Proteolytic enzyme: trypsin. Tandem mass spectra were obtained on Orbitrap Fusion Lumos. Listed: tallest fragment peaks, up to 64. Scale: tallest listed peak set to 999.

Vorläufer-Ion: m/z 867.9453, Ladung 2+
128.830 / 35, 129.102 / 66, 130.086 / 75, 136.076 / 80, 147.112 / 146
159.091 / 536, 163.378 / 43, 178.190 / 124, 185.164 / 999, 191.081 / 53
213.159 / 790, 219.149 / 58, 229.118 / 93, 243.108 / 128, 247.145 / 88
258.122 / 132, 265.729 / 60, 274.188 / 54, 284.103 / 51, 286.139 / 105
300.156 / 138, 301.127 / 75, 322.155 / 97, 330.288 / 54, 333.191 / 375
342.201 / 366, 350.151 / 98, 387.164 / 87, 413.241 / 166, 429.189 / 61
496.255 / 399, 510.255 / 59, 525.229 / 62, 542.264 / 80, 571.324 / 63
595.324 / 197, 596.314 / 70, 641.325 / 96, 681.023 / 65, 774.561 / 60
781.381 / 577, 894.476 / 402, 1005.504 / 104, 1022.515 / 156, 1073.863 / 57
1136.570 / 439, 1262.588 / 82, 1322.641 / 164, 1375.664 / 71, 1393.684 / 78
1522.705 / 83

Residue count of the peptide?
Number of residues: 14.

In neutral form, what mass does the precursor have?
Neutral mass: 1733.876 Da; formula: (m/z − 1.00728) × 2.

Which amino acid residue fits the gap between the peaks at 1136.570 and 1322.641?
Gap: 186.071 | Match: tryptophan (W) | Residue mass: 186.079

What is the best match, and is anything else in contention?
#1 LVEAWNQLGEVYWK - 0.99

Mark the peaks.
y1 at 147.112, y2 at 333.191, y3 at 496.255, y4 at 595.324, y6 at 781.381, y7 at 894.476, y8 at 1022.515, y9 at 1136.570, y10 at 1322.641, y11 at 1393.684, y12 at 1522.705, b2 at 213.159, b3 at 342.201, b4 at 413.241, y1-H2O at 129.102, y1-NH3 at 130.086, y8-NH3 at 1005.504, y11-H2O at 1375.664, a2 at 185.164, internal-VE at 229.118, internal-NQ at 243.108, internal-AW at 258.122, internal-GEV at 286.139, internal-VEA at 300.156, internal-WN at 301.127, internal-YW-CO at 322.155, internal-YW at 350.151, internal-EAW at 387.164, internal-WNQ at 429.189, imm. Y at 136.076, imm. W at 159.091